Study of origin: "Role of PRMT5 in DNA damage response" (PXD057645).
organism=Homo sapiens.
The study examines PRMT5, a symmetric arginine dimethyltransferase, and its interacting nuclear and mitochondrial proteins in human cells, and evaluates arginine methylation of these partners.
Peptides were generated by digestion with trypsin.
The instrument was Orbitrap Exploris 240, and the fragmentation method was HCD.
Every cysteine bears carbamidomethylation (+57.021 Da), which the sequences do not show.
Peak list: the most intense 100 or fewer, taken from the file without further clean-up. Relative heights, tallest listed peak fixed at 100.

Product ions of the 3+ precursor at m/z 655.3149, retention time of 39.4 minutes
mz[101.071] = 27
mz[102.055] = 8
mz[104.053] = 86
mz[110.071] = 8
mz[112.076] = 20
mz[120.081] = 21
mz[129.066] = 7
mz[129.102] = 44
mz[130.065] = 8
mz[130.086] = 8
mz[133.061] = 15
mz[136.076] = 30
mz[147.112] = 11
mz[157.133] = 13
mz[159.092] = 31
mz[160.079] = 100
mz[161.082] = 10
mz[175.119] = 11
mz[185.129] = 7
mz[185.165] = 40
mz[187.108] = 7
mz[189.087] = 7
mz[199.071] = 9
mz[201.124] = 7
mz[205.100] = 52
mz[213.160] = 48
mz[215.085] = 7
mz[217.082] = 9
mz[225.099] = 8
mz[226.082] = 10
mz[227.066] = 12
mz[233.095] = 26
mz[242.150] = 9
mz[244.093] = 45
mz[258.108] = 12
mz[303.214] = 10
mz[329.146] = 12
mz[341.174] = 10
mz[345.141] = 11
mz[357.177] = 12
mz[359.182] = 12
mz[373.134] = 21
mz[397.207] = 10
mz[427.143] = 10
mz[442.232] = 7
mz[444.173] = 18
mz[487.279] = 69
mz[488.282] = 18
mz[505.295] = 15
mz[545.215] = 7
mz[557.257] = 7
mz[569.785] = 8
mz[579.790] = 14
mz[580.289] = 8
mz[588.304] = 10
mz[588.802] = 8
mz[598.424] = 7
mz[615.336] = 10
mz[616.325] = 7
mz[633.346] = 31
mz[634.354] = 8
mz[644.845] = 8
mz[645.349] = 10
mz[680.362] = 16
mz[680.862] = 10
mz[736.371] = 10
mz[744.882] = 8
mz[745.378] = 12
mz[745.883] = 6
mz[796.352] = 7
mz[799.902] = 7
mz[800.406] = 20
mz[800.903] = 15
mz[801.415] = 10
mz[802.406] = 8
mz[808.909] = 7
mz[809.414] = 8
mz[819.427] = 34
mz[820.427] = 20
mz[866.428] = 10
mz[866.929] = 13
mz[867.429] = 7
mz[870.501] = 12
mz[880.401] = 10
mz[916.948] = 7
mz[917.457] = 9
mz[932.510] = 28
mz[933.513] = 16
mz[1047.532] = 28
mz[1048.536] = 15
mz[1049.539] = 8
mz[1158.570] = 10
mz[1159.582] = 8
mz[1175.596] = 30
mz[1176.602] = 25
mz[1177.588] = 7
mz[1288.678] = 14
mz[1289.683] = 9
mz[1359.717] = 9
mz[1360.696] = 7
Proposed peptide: MTDQEAIQDLWQW[+15.9949]RK 75%; else anything else 25%
Observed mass: 1962.923 Da
Identified fragments:
104.053 → Imm-M
487.279 → y3-H2O
205.100 → a2
129.102 → y1-H2O
819.427 → y5
159.092 → Imm-W
633.346 → y4
1175.596 → y8
932.510 → y6
1047.532 → y7
101.071 → Imm-Q
233.095 → b2
1176.602 → y8 iso1
373.134 → internal-DQE
820.427 → y5 iso1
800.406 → y12-NH3++
444.173 → internal-DQEA
488.282 → y3-H2O iso1
680.362 → y10++
933.513 → y6 iso1
1048.536 → y7 iso1
800.903 → y12-NH3++ iso1
1288.678 → y9
579.790 → y8-NH3++
866.929 → y13++ iso1
745.378 → y11++ iso1
329.146 → internal-QEA
357.177 → internal-IQD
345.141 → internal-TDQ
147.112 → y1
303.214 → y2
588.304 → y8++
866.428 → y13++
645.349 → y9++ iso1
615.336 → y4-H2O
680.862 → y10++ iso1
1158.570 → y8-NH3
736.371 → y11-NH3++
1359.717 → y10
1289.683 → y9 iso1
917.457 → y14++ iso1
744.882 → y11++
634.354 → y4 iso1
1049.539 → y7 iso2
809.414 → y12++ iso1
644.845 → y9++
588.802 → y8++ iso1
102.055 → Imm-E
130.086 → y1-NH3
802.406 → y5-NH3
580.289 → y8-NH3++ iso1
1159.582 → y8-NH3 iso1
867.429 → y13++ iso2
215.085 → b2-H2O
916.948 → y14++
799.902 → y12-H2O++
808.909 → y12++
616.325 → y4-NH3
442.232 → internal-QEAI
745.883 → y11++ iso2